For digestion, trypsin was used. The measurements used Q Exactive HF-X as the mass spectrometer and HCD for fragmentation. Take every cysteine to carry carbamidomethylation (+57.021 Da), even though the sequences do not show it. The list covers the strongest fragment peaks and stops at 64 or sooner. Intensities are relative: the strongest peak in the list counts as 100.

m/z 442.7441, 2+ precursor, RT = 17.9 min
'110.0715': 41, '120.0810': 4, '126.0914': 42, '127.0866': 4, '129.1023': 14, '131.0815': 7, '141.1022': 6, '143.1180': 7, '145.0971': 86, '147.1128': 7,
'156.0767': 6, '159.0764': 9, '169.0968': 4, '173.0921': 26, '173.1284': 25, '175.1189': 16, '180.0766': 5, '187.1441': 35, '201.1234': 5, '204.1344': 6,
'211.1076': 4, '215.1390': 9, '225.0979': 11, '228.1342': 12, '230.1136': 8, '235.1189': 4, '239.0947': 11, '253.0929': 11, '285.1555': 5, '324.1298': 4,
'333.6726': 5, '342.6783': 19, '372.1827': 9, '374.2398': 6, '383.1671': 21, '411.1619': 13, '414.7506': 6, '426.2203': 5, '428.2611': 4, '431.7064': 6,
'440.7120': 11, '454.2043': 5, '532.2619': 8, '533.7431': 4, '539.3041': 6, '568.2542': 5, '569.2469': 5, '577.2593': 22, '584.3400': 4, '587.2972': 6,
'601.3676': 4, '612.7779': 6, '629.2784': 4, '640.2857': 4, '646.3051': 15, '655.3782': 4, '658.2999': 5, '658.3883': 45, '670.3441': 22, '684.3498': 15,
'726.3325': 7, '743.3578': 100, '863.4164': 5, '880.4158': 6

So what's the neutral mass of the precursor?
Result 883.474 Da; calc: (m/z − 1.00728) × 2.

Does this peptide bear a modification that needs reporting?
No, none to report.

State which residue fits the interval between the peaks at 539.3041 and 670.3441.
The distance between the peaks is 131.0400, which fits the residue mass of methionine (M), 131.0405.

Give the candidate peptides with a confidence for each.
TIMINHR
Confidence: 95%
Also possible: nothing close

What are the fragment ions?
110.0715 → imm. H
175.1189 → y1
187.1441 → a2
215.1390 → b2
426.2203 → y3
539.3041 → y4
670.3441 → y5
Further peaks fit a co-eluting peptide: TASADHPNGNWR, 3+, precursor 442.54. Ions: b2 173.0921, y4 532.2619, y5 646.3051, y6 743.3578, y7 880.4158